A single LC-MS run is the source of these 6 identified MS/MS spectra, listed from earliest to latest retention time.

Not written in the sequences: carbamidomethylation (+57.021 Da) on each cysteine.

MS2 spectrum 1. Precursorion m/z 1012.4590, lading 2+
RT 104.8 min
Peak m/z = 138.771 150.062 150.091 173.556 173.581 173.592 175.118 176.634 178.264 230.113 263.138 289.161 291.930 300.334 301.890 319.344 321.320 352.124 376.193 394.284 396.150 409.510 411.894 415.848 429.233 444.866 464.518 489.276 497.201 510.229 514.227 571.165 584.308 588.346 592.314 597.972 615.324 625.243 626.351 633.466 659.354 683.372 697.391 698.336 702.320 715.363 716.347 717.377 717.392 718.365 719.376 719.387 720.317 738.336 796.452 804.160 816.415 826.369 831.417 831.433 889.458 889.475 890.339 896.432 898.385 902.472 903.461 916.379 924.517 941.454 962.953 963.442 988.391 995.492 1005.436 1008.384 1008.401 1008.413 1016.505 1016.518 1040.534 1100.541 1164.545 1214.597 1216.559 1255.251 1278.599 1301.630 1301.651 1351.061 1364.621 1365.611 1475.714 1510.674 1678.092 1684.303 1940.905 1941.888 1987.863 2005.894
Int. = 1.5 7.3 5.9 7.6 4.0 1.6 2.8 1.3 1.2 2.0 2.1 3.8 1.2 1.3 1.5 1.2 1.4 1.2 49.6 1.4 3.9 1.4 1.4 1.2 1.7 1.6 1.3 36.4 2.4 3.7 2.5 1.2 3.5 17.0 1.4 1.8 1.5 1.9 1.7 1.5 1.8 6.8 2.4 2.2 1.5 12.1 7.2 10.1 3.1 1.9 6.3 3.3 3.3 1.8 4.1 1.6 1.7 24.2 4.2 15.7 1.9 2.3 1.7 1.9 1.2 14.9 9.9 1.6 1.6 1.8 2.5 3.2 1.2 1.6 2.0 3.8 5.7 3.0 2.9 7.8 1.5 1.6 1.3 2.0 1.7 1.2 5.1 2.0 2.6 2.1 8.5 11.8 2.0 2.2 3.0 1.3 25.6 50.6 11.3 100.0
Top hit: QTGSGTQSNM(+15.99)NANEVISNR, probability 99%
Residues the ladder does not order: Q1-T2, G3-Q7, S8-M10
Fragment assignments:
376.193,y3
489.276,y4
588.346,y5
831.433,y7
902.472,y8
1364.621,y12
1016.518,y9
1008.401,b10
289.161,y2
717.392,y6
175.118,y1
514.227,b6-H2O
230.113,b2
738.336,y13-NH3²⁺
429.233,int. EVIS

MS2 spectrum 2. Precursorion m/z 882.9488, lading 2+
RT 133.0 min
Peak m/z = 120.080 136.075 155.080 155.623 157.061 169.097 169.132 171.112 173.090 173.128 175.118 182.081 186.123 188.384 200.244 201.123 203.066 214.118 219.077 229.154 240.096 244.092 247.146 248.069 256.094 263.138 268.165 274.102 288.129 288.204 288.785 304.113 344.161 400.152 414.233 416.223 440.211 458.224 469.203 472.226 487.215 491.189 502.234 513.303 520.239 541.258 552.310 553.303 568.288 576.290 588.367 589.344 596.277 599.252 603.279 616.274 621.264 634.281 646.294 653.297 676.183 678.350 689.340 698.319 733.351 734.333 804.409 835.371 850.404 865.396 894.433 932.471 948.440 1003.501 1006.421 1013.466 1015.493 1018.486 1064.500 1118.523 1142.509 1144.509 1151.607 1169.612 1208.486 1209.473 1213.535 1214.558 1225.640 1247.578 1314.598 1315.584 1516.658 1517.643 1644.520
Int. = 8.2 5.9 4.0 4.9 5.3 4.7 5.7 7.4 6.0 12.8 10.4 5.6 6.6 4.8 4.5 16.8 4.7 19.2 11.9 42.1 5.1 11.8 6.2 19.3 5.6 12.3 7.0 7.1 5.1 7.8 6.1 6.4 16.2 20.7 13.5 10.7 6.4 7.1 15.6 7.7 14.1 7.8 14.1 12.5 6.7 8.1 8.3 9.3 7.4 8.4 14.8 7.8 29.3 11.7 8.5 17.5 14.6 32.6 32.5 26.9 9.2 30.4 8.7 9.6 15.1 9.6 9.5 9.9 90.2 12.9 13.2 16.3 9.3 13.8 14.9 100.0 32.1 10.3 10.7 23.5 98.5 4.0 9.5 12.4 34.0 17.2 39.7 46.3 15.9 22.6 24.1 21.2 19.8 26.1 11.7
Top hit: TVVNVGIGGSDLGPVM(+15.99)AY, probability 90%
Residues the ladder does not order: T1-V2, V3-N4, G6-L12, P14-V15, M16-A17
Fragment assignments:
596.277,y5
653.297,y6
400.152,y3
201.123,b2
414.233,b4
173.128,a2
513.303,b5
1169.612,b13
1018.486,y11-CH4SO
1151.607,b13-H2O
553.303,b6-NH3
552.310,b6-H2O
136.075,Imm-Y
182.081,y1

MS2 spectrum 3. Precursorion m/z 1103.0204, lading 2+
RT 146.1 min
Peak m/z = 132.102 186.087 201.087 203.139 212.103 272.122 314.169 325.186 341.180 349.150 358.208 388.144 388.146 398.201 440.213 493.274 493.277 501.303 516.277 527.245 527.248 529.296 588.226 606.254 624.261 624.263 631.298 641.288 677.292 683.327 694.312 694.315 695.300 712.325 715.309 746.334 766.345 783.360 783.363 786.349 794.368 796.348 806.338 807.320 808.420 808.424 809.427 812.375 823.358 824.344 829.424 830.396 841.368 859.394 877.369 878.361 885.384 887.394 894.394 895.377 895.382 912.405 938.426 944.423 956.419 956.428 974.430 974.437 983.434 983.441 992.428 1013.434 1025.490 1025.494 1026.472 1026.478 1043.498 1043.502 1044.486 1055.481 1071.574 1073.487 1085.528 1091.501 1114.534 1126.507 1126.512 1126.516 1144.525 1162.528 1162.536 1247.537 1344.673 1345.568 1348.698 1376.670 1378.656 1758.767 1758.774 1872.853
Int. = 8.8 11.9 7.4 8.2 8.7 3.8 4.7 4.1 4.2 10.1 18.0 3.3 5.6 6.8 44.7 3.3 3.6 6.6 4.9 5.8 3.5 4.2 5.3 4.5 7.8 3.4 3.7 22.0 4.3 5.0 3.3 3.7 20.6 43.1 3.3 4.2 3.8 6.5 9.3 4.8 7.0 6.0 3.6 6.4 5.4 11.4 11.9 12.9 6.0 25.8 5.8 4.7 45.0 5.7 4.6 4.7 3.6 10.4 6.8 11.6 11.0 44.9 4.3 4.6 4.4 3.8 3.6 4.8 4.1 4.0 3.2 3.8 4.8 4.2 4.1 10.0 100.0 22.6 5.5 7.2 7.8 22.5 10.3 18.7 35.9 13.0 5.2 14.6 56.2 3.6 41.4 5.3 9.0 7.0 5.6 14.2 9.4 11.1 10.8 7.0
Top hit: GLSTGLGDEGGFAPNLDSNAEAL, probability 90%
Residues the ladder does not order: G1-L6, G7-E9, P14-E21
Fragment assignments:
1144.525,b13-H2O
440.213,int. PNLD
1162.536,b13
1114.534,y11
1043.502,y10
1073.487,b12-H2O
641.288,int. PNLDSN
1091.501,b12
812.375,b9-H2O
132.102,y1
203.139,y2
398.201,b5-H2O
501.303,a6
527.245,int. PNLDS
388.146,int. DSNA
683.327,b8-H2O
1025.490,y10-H2O
830.396,b9
314.169,y3-H2O
944.423,b11
341.180,b4-H2O
529.296,b6
1026.472,y10-NH3
325.186,int. PNL
272.122,int. AEA

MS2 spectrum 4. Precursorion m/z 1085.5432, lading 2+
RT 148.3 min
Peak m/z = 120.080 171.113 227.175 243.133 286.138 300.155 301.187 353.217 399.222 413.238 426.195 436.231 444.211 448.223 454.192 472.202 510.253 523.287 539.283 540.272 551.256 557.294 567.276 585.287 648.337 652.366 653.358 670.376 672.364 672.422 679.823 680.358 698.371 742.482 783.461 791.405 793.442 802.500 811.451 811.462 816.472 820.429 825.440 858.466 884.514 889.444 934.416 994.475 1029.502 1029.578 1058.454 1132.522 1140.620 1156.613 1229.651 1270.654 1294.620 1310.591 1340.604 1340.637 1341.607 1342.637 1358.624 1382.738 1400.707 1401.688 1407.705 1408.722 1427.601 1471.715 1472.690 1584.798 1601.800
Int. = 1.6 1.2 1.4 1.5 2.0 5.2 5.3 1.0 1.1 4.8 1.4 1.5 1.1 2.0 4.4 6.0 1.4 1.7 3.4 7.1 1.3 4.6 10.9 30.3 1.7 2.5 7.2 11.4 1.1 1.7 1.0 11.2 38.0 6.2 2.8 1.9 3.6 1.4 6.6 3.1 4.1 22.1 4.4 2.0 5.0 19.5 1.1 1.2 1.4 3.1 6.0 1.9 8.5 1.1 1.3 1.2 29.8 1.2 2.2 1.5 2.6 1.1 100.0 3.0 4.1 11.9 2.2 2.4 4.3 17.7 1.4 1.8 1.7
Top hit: DGIGELIIPENEPGSSIM(+15.99)PGK isolated at M+1, probability 99%
Residues the ladder does not order: D1-I3, G4-E5, P9-E10, N11-E12, P13-S15, S16-I17, P19-K21
Fragment assignments:
1358.624,y13
698.371,b7
585.287,b6
1294.620,y13-CH4SO
889.444,y9
1471.715,y14
670.376,a7
680.358,b7-H2O
567.276,b6-H2O
811.451,b8
472.202,b5
301.187,y3
300.155,int. IGE
413.238,int. IGEL
557.294,a6
454.192,b5-H2O
825.440,y9-CH4SO
793.442,b8-H2O
783.461,a8
1341.607,y13-NH3
1340.604,y13-H2O
1407.705,y14-CH4SO
286.138,b3
448.223,y4
1132.522,y11
1584.798,y15
648.337,y6
243.133,int. EL
227.175,int. LI
171.113,int. GI
444.211,a5
679.823,y13²⁺

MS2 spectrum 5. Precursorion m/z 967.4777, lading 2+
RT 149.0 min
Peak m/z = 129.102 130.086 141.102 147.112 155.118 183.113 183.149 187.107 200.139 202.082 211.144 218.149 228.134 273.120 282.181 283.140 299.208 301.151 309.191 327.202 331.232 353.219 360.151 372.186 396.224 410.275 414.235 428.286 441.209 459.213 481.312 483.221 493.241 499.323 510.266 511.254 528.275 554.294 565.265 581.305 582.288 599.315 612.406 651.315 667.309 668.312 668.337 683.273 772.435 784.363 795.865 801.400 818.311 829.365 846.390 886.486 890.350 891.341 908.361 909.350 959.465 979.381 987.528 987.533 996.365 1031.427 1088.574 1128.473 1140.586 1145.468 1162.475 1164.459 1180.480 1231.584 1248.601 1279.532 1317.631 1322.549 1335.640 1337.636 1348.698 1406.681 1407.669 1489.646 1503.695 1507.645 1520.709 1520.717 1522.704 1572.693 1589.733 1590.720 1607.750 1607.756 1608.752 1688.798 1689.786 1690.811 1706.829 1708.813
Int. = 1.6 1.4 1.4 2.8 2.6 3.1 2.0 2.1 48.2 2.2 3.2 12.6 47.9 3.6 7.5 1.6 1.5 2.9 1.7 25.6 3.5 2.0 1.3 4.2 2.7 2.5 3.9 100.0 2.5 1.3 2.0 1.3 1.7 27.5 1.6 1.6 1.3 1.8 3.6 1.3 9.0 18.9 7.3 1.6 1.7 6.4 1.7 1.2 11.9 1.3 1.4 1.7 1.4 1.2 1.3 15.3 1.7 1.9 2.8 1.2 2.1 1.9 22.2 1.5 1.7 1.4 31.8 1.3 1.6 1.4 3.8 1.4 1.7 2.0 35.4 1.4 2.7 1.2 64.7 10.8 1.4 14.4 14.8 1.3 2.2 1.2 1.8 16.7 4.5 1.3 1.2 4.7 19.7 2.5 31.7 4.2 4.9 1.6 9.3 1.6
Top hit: NIVSNASCTTNCLAPLAK, probability 99%
Residues the ladder does not order: N1-I2
Fragment assignments:
428.286,y4
1335.640,y12
200.139,a2
228.134,b2
1248.601,y11
1088.574,y10
1608.752,y15 M+1
499.323,y5
327.202,b3
987.528,y9
1607.750,y15
599.315,b6
1520.717,y14
886.486,y8
1406.681,y13
218.149,y2
772.435,y7
1706.829,y16
582.288,b6-NH3
282.181,int. LAP
612.406,y6
1689.786,y16-NH3
1590.720,y15-NH3
372.186,int. VSNA
1688.798,y16-H2O
414.235,b4
273.120,int. SNA
331.232,y3
211.144,int. PL
301.151,int. VSN
147.112,y1
1317.631,y12-H2O
396.224,b4-H2O
410.275,y4-H2O
202.082,int. SN
1503.695,y14-NH3
187.107,int. VS
353.219,int. APLA
183.149,int. PL-CO
1231.584,y11-NH3
668.337,b7-H2O
309.191,b3-H2O
129.102,y1-H2O
510.266,b5-H2O
283.140,int. VSN-H2O
511.254,b5-NH3
299.208,a3
130.086,y1-NH3
795.865,y15-NH3²⁺
1489.646,b14-NH3
528.275,b5
360.151,int. SNAS
581.305,b6-H2O
1589.733,y15-H2O
1322.549,b12

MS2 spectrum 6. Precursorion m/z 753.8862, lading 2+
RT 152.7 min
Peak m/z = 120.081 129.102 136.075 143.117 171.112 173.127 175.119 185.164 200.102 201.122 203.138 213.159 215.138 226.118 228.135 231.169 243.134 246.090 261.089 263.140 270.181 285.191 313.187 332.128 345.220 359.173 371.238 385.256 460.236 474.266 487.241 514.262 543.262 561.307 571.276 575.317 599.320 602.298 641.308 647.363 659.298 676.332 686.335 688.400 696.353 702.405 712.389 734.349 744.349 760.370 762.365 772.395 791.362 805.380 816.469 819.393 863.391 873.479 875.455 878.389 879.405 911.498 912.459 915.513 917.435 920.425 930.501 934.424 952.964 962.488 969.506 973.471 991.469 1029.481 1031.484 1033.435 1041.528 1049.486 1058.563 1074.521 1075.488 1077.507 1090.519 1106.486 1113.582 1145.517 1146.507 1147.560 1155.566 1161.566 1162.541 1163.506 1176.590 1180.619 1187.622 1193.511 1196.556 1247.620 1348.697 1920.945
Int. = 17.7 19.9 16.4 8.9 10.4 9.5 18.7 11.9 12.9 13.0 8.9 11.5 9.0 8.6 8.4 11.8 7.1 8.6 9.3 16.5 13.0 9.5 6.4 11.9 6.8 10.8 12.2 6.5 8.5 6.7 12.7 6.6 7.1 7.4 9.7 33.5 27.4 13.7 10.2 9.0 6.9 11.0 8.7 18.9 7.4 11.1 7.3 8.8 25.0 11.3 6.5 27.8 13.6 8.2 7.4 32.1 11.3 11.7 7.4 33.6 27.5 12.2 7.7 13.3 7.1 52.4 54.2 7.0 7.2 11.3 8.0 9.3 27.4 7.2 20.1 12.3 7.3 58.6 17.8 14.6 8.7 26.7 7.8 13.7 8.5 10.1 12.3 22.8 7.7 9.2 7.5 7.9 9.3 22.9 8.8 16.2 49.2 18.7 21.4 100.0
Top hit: VGYEQGGQLTEAVR, probability 90%
Residues the ladder does not order: V1-E4, A12-V13
Fragment assignments:
930.501,y9
575.317,y5
129.102,a2
688.400,y6
175.119,y1
1058.563,y10
136.075,Imm-Y
873.479,y8
1145.517,b11-NH3
1162.541,b11
816.469,y7
1041.528,y10-NH3
345.220,y3
474.266,y4

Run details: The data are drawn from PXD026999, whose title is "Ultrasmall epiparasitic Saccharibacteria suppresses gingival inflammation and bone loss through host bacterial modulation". The material is from Schaalia odontolytica. The study asks how association with the ultrasmall epibiont Saccharibacteria (TM7) changes its host bacterium Schaalia odontolytica XH001 and its ability to induce periodontal inflammation. Cell wall proteomes of XH001 cultures with and without the TM7 epibiont (5 biological replicates each) were compared by nanoLC-MS/MS. The sample: material: cell wall; medium: brain heart infusion (BHI) broth; time: 24 h growth; extract: mutanolysin-released cell wall proteins. Protease for the digest: trypsin. Measurements were performed with Orbitrap Fusion as the instrument.